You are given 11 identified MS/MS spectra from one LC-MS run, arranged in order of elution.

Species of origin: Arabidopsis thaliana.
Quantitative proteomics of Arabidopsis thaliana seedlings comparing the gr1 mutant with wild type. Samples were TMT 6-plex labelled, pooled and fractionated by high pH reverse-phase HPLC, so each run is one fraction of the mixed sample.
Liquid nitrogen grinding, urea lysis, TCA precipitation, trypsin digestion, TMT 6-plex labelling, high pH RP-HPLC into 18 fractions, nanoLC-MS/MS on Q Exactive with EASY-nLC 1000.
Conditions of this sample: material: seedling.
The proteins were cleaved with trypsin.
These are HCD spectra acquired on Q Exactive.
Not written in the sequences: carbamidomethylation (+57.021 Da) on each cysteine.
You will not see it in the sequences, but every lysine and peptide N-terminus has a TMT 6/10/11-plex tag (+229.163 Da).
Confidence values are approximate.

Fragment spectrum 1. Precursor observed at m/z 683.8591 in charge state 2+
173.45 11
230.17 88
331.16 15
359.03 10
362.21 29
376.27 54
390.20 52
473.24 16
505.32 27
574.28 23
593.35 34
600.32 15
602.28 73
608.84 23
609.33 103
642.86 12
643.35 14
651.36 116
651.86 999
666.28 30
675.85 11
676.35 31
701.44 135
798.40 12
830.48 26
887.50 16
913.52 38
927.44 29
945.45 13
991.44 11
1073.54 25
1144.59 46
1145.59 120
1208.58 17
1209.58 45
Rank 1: CM(ox)EPVEK
Estimated probability: 0.99
PTMs: oxidation on M2
Formula: C52[13C]8H101N11[15N]2O18S2
Theoretical neutral mass: 1365.7038 Da
Precursor mass error: -0.1 ppm
Intensity explained: 70%
Cleavages seen: 5 of 6
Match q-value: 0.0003
Order not shown by the fragments: P4-V5
Ions assigned: tag ion (230.17); a1 (362.21); y1 (376.27); b1 (390.20); b2-CH4SO (473.24); y2 (505.32); b3-CH4SO (602.28); parent-CH4SO^2 (651.86); b3 (666.28); y4 (701.44); b5-CH4SO (798.40); y5 (830.48); y6-CH4SO (913.52); b6-CH4SO (927.44); b6 (991.44)

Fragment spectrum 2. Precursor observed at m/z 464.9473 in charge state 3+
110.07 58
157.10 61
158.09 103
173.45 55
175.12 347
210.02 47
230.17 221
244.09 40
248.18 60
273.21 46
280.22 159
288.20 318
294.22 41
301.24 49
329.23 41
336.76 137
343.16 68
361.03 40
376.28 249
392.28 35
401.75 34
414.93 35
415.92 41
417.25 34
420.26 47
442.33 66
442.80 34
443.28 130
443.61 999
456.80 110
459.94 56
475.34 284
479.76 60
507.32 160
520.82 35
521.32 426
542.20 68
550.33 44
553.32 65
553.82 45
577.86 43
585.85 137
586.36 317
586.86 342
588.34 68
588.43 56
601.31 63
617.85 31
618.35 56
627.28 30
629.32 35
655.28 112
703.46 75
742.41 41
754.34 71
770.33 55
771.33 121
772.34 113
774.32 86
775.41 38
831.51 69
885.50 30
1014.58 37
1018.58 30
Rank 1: KLM(ox)EEIR
Estimated probability: 0.90
PTMs: oxidation on M3
Formula: C55[13C]8H111N13[15N]2O17S
Theoretical neutral mass: 1391.8212 Da
Precursor mass error: -0.8 ppm
Intensity explained: 31%
Cleavages seen: 4 of 6
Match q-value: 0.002
Order not shown by the fragments: L2-E4
Ions assigned: y1-NH3 (158.09); y1 (175.12); tag ion (230.17); y2 (288.20); b1^2 (294.22); y3 (417.25); parent-CH4SO^3 (443.61); b5^2 (553.32); y6-CH4SO (742.41)

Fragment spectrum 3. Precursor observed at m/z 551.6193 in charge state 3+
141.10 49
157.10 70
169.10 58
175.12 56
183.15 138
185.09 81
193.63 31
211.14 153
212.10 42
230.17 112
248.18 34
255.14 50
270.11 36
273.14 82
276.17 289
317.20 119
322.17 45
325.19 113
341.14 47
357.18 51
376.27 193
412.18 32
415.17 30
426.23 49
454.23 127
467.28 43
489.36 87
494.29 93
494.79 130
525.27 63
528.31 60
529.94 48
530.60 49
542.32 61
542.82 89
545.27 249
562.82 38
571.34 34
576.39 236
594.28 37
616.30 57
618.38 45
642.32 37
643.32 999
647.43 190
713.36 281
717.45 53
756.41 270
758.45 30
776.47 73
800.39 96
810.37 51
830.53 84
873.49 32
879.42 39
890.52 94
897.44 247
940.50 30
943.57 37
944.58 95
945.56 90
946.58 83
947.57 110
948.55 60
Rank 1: SPNDLPSPAPGDTR
Estimated probability: 0.99
PTMs: only the fixed ones
Formula: C67[13C]4H114N19[15N]O25
Theoretical neutral mass: 1651.8369 Da
Precursor mass error: -0.5 ppm
Intensity explained: 55%
Cleavages seen: 9 of 13
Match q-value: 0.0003
Order not shown by the fragments: P2-D4, P10-D12
Ions assigned: internal-PA-CO (141.10); internal-PS-CO (157.10); internal-PA (169.10); y1 (175.12); internal-LP-CO (183.15); internal-PS (185.09); internal-LP (211.14); internal-PN (212.10); tag ion (230.17); internal-PGD (270.11); y5^2 (273.14); y2 (276.17); b1 (317.20); internal-APGD (341.14); y7^2 (357.18); y5 (545.27); y6 (616.30); b4 (643.32); y7 (713.36); b5 (756.41); y8 (800.39); y9 (897.44); b7 (940.50)

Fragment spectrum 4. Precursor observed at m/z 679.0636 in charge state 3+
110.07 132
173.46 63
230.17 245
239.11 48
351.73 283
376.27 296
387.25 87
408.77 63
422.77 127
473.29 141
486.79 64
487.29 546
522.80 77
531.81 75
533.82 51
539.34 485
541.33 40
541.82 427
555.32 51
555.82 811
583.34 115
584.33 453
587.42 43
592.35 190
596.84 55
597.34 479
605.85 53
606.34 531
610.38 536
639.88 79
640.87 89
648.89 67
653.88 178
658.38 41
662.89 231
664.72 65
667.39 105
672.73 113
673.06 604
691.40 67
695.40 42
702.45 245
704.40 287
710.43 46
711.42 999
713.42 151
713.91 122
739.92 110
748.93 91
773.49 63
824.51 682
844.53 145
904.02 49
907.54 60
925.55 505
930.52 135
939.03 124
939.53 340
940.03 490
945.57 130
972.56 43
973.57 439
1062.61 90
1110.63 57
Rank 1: KDAAEHTLTAYK
Estimated probability: 0.99
PTMs: only the fixed ones
Formula: C83[13C]12H154N19[15N]3O26
Theoretical neutral mass: 2034.1718 Da
Precursor mass error: -1.4 ppm
Intensity explained: 71%
Cleavages seen: 11 of 11
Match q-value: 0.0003
Order not shown by the fragments: none
Ions assigned: H immonium (110.07); tag ion (230.17); internal-HT (239.11); b2^2 (351.73); y1 (376.27); b3^2 (387.25); b4^2 (422.77); b5^2 (487.29); y7-H2O^2 (522.80); y7^2 (531.81); y2 (539.34); b6^2 (555.82); b1 (587.42); b7-H2O^2 (597.34); b7^2 (606.34); y3 (610.38); b8-H2O^2 (653.88); b8^2 (662.89); parent-H2O^3 (673.06); b2 (702.45); b9-H2O^2 (704.40); y4 (711.42); b10-H2O^2 (739.92); b10^2 (748.93); b3 (773.49); y5 (824.51); b4 (844.53); y6-H2O (907.54); y6 (925.55); a5 (945.57); b5 (973.57); y7 (1062.61); b6 (1110.63)

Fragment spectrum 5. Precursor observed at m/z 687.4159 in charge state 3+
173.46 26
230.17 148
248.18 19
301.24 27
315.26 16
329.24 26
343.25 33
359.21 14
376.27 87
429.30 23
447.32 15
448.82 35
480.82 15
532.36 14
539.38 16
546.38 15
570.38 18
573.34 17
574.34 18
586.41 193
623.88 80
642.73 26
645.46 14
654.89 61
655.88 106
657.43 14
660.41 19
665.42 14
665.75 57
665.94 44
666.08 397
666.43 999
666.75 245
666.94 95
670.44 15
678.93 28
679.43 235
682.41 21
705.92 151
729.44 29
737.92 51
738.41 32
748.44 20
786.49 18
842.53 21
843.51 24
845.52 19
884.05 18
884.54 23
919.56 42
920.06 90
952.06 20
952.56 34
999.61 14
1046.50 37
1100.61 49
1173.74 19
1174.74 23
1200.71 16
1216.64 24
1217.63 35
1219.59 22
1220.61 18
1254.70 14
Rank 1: M(ox)LIKPNSTDPLK
Estimated probability: 0.90
PTMs: oxidation on M1
Formula: C84[13C]12H165N18[15N]3O25S
Theoretical neutral mass: 2059.2320 Da
Precursor mass error: -3.0 ppm
Intensity explained: 24%
Cleavages seen: 5 of 11
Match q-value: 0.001
Order not shown by the fragments: P5-D9, P10-L11
Ions assigned: tag ion (230.17); y1 (376.27); b4^2 (480.82); b3-CH4SO (539.38); y3 (586.41); parent-CH4SO^3 (666.08); y9^2 (729.44); b9^2 (737.92); y11^2 (842.53); y8 (1100.61)

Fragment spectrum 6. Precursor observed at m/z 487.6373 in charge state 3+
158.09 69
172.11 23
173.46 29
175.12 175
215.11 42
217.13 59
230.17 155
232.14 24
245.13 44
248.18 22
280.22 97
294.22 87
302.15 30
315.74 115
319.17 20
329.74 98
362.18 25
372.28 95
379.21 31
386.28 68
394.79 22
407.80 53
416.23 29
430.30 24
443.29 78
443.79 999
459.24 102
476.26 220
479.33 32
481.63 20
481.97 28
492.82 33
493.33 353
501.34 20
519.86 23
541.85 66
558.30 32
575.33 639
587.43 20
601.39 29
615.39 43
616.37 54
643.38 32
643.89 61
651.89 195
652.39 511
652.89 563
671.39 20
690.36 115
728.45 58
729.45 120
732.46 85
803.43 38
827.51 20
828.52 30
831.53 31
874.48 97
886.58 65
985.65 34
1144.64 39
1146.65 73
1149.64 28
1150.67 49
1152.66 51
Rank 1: KAIDVPFGR
Estimated probability: 0.99
PTMs: only the fixed ones
Formula: C62[13C]8H115N15[15N]2O16
Theoretical neutral mass: 1459.8917 Da
Precursor mass error: -1.1 ppm
Intensity explained: 57%
Cleavages seen: 8 of 8
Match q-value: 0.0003
Order not shown by the fragments: none
Ions assigned: y1-NH3 (158.09); y1 (175.12); y2-NH3 (215.11); internal-PF-CO (217.13); tag ion (230.17); y2 (232.14); internal-PF (245.13); b1^2 (294.22); internal-PFG (302.15); b2^2 (329.74); y3-NH3 (362.18); y3 (379.21); b3^2 (386.28); b4^2 (443.79); y4-NH3 (459.24); y4 (476.26); parent-H2O^3 (481.63); parent-NH3^3 (481.97); b5^2 (493.33); b6^2 (541.85); y5-NH3 (558.30); y5 (575.33); b1 (587.43); y6 (690.36); y7 (803.43); y8 (874.48); b4 (886.58); b5 (985.65)

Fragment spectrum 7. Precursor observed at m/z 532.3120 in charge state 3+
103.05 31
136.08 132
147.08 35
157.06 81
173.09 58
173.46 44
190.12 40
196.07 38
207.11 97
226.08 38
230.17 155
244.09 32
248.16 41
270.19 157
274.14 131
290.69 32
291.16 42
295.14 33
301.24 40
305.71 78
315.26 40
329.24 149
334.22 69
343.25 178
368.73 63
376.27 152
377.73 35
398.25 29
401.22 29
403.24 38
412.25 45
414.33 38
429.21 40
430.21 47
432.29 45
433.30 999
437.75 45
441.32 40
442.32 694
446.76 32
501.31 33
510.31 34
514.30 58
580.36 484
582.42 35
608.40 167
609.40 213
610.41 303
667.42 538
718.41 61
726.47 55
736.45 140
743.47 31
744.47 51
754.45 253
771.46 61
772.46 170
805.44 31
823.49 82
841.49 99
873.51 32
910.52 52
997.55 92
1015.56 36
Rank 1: VIPAGSSSSFGK
Estimated probability: 0.99
PTMs: only the fixed ones
Formula: C66[13C]8H121N15[15N]2O21
Theoretical neutral mass: 1593.9132 Da
Precursor mass error: +0.6 ppm
Intensity explained: 49%
Cleavages seen: 7 of 11
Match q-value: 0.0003
Order not shown by the fragments: P3-A4, G5-S7
Ions assigned: tag ion (230.17); y3^2 (290.69); a1 (301.24); b1 (329.24); y1 (376.27); a2 (414.33); y2 (433.30); b2 (442.32); y3 (580.36); b4 (610.41); b6-H2O (736.45); b7-H2O (823.49); b7 (841.49); b8-H2O (910.52); b9-H2O (997.55); b9 (1015.56)

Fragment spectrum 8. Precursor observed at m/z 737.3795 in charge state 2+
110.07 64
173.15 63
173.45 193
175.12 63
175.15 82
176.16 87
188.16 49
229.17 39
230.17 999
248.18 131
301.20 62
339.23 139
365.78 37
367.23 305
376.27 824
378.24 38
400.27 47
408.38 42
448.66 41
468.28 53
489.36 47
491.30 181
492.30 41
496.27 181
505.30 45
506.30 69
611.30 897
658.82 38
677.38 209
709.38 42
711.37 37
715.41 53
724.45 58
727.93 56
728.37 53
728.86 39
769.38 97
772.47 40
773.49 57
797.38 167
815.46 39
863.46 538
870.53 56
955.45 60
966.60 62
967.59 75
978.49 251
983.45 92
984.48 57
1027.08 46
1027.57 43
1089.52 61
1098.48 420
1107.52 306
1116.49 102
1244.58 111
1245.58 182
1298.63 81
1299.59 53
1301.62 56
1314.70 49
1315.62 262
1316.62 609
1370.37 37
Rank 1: HEDWWDK
Estimated probability: 0.99
PTMs: only the fixed ones
Formula: C63[13C]8H98N14[15N]2O18
Theoretical neutral mass: 1472.7454 Da
Precursor mass error: -0.7 ppm
Intensity explained: 62%
Cleavages seen: 6 of 6
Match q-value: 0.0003
Order not shown by the fragments: none
Ions assigned: H immonium (110.07); tag ion (230.17); a1 (339.23); b1 (367.23); y1 (376.27); a2 (468.28); y2 (491.30); b2 (496.27); b3 (611.30); y3 (677.38); parent-H2O^2 (728.37); parent-NH3^2 (728.86); a4 (769.38); b4 (797.38); y4 (863.46); y5 (978.49); b5 (983.45); y6-H2O (1089.52); b6 (1098.48); y6 (1107.52)

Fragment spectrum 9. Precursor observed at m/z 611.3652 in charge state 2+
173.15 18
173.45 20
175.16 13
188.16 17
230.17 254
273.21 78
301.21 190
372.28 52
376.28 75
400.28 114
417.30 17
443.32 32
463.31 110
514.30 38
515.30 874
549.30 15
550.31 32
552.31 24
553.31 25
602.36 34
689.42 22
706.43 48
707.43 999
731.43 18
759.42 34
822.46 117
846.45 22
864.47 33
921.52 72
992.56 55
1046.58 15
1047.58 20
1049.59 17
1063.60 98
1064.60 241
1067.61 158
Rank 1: AVDPFSK
Estimated probability: 0.95
PTMs: only the fixed ones
Formula: C51[13C]8H94N10[15N]2O15
Theoretical neutral mass: 1220.7171 Da
Precursor mass error: -1.0 ppm
Intensity explained: 77%
Cleavages seen: 5 of 6
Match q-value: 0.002
Order not shown by the fragments: P4-F5
Ions assigned: tag ion (230.17); a1 (273.21); b1 (301.21); a2 (372.28); y1 (376.28); b2 (400.28); y2 (463.31); b3 (515.30); parent-H2O^2 (602.36); y4-H2O (689.42); y4 (707.43); a5 (731.43); b5 (759.42); y5 (822.46); b6 (846.45); y6 (921.52)

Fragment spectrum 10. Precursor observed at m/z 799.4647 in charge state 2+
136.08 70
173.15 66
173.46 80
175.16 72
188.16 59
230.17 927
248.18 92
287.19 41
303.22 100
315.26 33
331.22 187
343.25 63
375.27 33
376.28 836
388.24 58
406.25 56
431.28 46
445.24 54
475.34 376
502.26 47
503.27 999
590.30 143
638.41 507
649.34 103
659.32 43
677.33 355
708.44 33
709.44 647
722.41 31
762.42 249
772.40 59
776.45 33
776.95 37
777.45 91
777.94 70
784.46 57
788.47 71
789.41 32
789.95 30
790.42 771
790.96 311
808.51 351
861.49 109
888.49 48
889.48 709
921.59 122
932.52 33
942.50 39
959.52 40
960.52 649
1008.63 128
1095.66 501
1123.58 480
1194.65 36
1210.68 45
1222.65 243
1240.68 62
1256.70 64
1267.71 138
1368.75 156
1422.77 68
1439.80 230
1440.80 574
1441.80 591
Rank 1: TGDSSLVAYVK
Estimated probability: 0.99
PTMs: only the fixed ones
Formula: C66[13C]8H122N14[15N]2O22
Theoretical neutral mass: 1596.9129 Da
Precursor mass error: +1.2 ppm
Intensity explained: 75%
Cleavages seen: 10 of 10
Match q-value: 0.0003
Order not shown by the fragments: none
Ions assigned: Y immonium (136.08); tag ion (230.17); a1 (303.22); b1 (331.22); y1 (376.28); b2 (388.24); y2 (475.34); b3 (503.27); b4 (590.30); y3 (638.41); a5 (649.34); b5-H2O (659.32); b5 (677.33); y4 (709.44); a6 (762.42); b6-H2O (772.40); b6 (790.42); y5 (808.51); a7 (861.49); b7 (889.48); y6 (921.59); a8 (932.52); b8-H2O (942.50); b8 (960.52); y7 (1008.63); y8 (1095.66); b9 (1123.58); y9 (1210.68); b10 (1222.65); y10 (1267.71)

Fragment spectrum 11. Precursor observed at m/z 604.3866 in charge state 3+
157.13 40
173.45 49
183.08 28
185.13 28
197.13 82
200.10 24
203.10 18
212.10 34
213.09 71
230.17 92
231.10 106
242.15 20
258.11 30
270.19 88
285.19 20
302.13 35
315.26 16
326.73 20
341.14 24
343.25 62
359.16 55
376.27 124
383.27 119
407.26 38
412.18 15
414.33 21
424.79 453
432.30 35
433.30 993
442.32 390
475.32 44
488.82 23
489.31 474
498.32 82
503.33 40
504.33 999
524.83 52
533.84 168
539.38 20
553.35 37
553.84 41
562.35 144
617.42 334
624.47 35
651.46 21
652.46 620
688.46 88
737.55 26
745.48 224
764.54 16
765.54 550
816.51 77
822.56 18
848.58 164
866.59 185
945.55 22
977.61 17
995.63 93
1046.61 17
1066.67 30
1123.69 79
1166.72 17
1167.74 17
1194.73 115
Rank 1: LVPLLTEAGAIAGK
Estimated probability: 0.99
PTMs: only the fixed ones
Formula: C78[13C]8H149N17[15N]2O22
Theoretical neutral mass: 1810.1334 Da
Precursor mass error: +2.5 ppm
Intensity explained: 73%
Cleavages seen: 13 of 13
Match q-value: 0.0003
Order not shown by the fragments: none
Ions assigned: internal-AI-CO (157.13); internal-AI (185.13); internal-VP (197.13); internal-AGA (200.10); internal-TE-CO (203.10); internal-TE-H2O (213.09); tag ion (230.17); internal-TE (231.10); internal-GAI (242.15); internal-EAG (258.11); internal-TEA (302.13); a1 (315.26); b1 (343.25); internal-TEAG (359.16); y1 (376.27); a2 (414.33); y2 (433.30); b2 (442.32); y3 (504.33); b3 (539.38); y4 (617.42); a4 (624.47); b4 (652.46); y5 (688.46); a5 (737.55); y6 (745.48); b5 (765.54); y7 (816.51); b6-H2O (848.58); b6 (866.59); y8 (945.55); b7 (995.63); y9 (1046.61); b8 (1066.67); b9 (1123.69); b10 (1194.73)